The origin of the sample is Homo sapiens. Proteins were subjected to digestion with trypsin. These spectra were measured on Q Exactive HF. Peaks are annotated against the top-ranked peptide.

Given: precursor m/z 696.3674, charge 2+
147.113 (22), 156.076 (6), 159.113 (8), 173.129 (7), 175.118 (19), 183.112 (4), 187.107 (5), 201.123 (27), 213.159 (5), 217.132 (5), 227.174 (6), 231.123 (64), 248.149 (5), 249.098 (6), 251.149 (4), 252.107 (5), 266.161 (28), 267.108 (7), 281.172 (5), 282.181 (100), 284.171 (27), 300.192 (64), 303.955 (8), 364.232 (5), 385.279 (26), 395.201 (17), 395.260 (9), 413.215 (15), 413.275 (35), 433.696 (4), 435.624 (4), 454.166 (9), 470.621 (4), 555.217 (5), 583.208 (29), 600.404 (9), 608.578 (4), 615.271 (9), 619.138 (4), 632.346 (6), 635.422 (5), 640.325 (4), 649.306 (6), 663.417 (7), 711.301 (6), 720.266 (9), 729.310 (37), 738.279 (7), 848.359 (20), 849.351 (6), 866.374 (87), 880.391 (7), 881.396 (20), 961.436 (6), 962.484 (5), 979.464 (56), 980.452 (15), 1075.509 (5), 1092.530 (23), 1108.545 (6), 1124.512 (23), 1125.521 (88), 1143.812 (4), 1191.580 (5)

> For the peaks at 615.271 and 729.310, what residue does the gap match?
Difference 114.039, in line with asparagine (N) (residue mass 114.043).

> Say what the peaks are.
y1 +K (147.113) | y2 +H (284.171) | y3 +E (413.215) | y5 +SD (615.271) | y6 +N (729.310) | y7 +H (866.374) | y8 +I (979.464) | y9 +L (1092.530) | b2 +LS (201.123) | b3 +V (300.192) | b4 +L (413.275) | b6 +IH (663.417) | y2-H2O (266.161) | y3-H2O (395.201) | y6-H2O (711.301) | y7-H2O (848.359) | y7-NH3 (849.351) | y8-H2O (961.436) | y9-NH3 (1075.509) | b2-H2O (183.112) | b3-H2O (282.181) | b4-H2O (395.260) | b9-NH3 (962.484) | a2 (173.129) | a4 (385.279) | a6 (635.422) | int SV-CO (159.113) | int SV (187.107) | int VL (213.159) | int LI (227.174) | int EH-H2O (249.098) | int IH (251.149) | int HN (252.107) | int EH (267.108) | int LIH (364.232) | int HNSD (454.166)

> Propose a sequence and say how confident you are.
- LSVLIHNSDEHK (99%)

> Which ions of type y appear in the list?
y1, y2, y3, y5, y6, y7, y8 and y9.

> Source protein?
Structural maintenance of chromosomes protein 4 (SMC4, Q9NTJ3), residues 142 to 153.

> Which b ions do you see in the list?
b2, b3, b4 and b6.

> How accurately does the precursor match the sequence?
Expected m/z 696.3675; deviation -0.2 ppm.